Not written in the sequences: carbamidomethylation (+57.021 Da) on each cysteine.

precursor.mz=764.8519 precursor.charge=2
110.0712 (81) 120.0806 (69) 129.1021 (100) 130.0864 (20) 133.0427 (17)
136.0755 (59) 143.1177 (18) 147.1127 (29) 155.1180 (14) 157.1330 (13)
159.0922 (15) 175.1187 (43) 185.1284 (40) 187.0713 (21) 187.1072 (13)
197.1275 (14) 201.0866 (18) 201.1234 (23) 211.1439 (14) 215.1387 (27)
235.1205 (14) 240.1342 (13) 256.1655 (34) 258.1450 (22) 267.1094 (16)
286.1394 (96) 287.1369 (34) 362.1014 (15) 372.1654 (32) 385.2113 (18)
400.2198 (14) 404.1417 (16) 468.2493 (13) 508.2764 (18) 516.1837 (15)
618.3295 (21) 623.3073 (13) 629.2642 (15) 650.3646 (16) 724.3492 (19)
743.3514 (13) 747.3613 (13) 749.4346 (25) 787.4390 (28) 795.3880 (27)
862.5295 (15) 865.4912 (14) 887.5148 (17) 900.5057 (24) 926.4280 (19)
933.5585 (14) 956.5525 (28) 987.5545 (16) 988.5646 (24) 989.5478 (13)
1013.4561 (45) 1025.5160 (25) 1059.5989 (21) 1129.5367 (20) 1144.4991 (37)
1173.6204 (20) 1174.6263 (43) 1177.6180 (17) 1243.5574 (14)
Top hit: ADVVMSMATDDFVK (confidence 99%)
Mods: none
Formula: C65H105N15O23S2
Mass error: -3.7 ppm
Share of listed intensity explained: 34%
Cleavages seen: 10 of 13
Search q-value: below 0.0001
From protein: Hydroxysteroid dehydrogenase-like protein 2 (Hsdl2, Q2TPA8)
Order taken from the database: A1-D2, D11-V13
Fragment assignments: 129.1021 [y1-18], 286.1394 [b3], 120.0806 [imm F], 1013.4561 [y9], 1144.4991 [y10], 147.1127 [y1], 795.3880 [y7], 258.1450 [a3], 187.0713 [b2], 130.0864 [y1-17], 926.4280 [y8], 724.3492 [y6], 385.2113 [b4], 508.2764 [y4], 623.3073 [y5]
Likely co-fragmented peptide: LAAVDATVNQVLASR (2+, m/z 764.43): 175.1187 [y1], 185.1284 [b2], 256.1655 [b3], 787.4390 [y7], 987.5545 [y9], 1173.6204 [y11]

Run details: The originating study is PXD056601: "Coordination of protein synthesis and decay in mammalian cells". The sample under study is from Mus musculus. The digestion used trypsin. The measurements used Orbitrap Exploris 480 as the mass spectrometer and HCD for fragmentation.